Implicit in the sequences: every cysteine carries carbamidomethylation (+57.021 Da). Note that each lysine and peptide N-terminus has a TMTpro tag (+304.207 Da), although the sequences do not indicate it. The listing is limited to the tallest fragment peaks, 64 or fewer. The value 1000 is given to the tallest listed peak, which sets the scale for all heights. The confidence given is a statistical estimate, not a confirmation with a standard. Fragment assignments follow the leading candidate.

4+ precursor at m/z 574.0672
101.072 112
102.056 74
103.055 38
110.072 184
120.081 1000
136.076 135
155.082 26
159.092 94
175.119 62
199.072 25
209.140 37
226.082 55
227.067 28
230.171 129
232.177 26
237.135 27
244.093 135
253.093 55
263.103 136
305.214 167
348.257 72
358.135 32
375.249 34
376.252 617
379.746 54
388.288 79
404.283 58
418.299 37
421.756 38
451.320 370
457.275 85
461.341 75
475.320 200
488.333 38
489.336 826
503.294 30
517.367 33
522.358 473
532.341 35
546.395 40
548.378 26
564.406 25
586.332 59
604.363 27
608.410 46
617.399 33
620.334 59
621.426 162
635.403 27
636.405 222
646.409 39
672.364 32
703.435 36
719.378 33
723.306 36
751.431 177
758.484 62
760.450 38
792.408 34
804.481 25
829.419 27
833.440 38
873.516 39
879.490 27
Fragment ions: [(101.07, "imm(Q)"), (102.06, "imm(E)"), (110.07, "imm(H)"), (120.08, "imm(F)"), (209.14, "HV-CO internal"), (237.14, "HV internal"), (244.09, "DQ internal"), (253.09, "DH internal"), (263.10, "FD internal"), (305.21, "whole tag"), (348.26, "a1"), (358.14, "NEN internal"), (376.25, "b1"), (379.75, "y4(2+)"), (451.32, "y1"), (461.34, "a2"), (489.34, "b2"), (522.36, "y2"), (608.41, "a3"), (621.43, "y3"), (636.41, "b3"), (672.36, "y9(2+)"), (751.43, "b4"), (758.48, "y4"), (873.52, "y5"), (879.49, "b5")]
Candidate: ALFDQANENLDHVAK (firm)
PTMs: only the fixed ones
Calculated monoisotopic mass: 2292.2359 Da
Precursor mass error: +1.6 ppm
Cleavages seen: 11 of 14
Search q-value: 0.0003
Measured neutral mass: 2292.240 Da
Residues whose order the peaks leave open: N7-L10

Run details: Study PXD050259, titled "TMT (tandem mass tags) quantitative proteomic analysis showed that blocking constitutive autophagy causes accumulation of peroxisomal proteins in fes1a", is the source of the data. Material from Arabidopsis thaliana was analysed. Sample details: material: seedlings; medium: MS solid medium. Proteolytic enzyme: trypsin. The instrument was Q Exactive HF, and the fragmentation method was HCD.